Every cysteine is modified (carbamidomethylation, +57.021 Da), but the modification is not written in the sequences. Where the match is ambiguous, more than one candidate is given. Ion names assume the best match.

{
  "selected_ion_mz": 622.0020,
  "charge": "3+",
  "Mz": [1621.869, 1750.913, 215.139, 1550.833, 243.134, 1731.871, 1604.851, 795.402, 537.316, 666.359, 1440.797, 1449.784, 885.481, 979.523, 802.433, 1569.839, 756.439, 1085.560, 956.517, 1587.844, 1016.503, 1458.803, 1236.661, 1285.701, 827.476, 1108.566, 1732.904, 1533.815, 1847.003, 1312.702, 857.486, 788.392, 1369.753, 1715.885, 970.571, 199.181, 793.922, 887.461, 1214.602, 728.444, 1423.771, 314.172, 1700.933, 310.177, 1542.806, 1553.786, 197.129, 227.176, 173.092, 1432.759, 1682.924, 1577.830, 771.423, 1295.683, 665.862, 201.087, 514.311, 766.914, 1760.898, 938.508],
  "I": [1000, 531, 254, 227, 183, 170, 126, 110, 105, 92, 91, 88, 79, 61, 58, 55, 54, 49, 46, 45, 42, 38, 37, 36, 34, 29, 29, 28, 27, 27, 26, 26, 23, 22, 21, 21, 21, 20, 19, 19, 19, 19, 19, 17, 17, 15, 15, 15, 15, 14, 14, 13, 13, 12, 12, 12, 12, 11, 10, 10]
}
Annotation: 310.18 is y2 +KY; 537.32 is y4 +AR; 666.36 is y5 +E; 795.40 is y6 +E; 979.52 is y8 +IA; 1108.57 is y9 +E; 1236.66 is y10 +K; 1449.78 is y12 +GR; 1550.83 is y13 +T; 1621.87 is y14 +A; 1750.91 is y15 +E; 243.13 is b2 +LE; 314.17 is b3 +A; 756.44 is b7; 885.48 is b8 +E; 1682.92 is b15; 1432.76 is y12-NH3; 1533.82 is y13-NH3; 766.91 is y13-H2O^2; 1604.85 is y14-NH3; 802.43 is y14-H2O^2; 1732.90 is y15-H2O; 215.14 is a2; 728.44 is a7; 857.49 is a8; 173.09 is int. AT; 201.09 is int. EA
Match: LEATGRKEIAEEARKY (secure, 98%)
Modifications: none | Precursor error: -0.5 ppm | Explained intensity: 76% | Bonds covered: 12 of 15 | Protein's organism: Caenorhabditis elegans | Neutral mass: 1862.984 Da

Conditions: Sample species: Caenorhabditis elegans. Proteolysis: chymotrypsin.